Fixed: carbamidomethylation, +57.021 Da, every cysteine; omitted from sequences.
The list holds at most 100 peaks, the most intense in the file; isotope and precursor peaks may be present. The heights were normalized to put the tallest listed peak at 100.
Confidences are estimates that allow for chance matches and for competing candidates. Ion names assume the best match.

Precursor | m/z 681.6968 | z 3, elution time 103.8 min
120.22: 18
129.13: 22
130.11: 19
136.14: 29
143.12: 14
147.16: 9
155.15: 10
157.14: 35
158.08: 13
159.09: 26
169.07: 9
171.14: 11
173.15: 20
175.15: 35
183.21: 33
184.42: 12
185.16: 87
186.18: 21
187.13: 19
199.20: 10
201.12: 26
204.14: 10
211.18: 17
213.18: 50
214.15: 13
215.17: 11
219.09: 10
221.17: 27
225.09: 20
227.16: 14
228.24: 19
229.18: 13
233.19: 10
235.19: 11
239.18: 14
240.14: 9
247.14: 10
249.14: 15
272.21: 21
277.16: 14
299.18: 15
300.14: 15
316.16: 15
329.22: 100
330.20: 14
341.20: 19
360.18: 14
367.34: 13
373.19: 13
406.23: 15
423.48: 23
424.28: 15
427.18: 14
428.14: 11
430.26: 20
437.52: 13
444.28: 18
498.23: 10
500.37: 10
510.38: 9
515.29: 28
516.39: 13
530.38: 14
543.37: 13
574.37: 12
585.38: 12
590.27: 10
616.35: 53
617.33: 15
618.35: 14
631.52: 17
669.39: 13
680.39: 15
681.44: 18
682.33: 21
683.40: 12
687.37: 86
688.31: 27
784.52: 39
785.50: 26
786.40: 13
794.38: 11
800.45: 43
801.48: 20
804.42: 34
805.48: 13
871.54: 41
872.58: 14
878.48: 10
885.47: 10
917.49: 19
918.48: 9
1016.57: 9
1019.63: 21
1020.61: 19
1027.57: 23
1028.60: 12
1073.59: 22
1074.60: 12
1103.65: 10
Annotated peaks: 175.15: y1 | 272.21: y2 | 329.22: y3 | 444.28: y4 | 515.29: y5 | 616.35: y6 | 687.37: y7 | 800.45: y8 | 871.54: y9 | 1027.57: y11 | 213.18: b2 | 360.18: b3 | 804.42: b7 | 917.49: b8 | 1016.57: b9 | 1073.59: b10 | 157.14: y1-H2O | 427.18: y4-NH3 | 498.23: y5-NH3 | 669.39: y7-H2O | 185.16: a2 | 120.22: F immonium | 516.39: y5 iso1 | 617.33: y6 iso1 | 688.31: y7 iso1 | 801.48: y8 iso1 | 805.48: b7 iso1 | 872.58: y9 iso1 | 918.48: b8 iso1 | 1028.60: y11 iso1 | 1074.60: b10 iso1
What it could be:
* IVFEEGEIVGVALATADGPR - 0.99
Calculated monoisotopic mass: 2042.0684 Da
Error: +0.1 ppm
Cleavages seen: 15 of 19
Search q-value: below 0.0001
Precursor neutral mass: 2042.069 Da

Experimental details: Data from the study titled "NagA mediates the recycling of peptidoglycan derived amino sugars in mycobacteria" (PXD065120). Sampled organism(s): Mycolicibacterium smegmatis. The sample: material: whole cells; medium: Middlebrook 7H9; time: mid-exponential phase (OD600 0.8); genotype: wild type. The protein sample was treated with trypsin for digestion. Data acquired on Orbitrap Fusion. Fragment masses are of low resolution, good to about 0.5 m/z.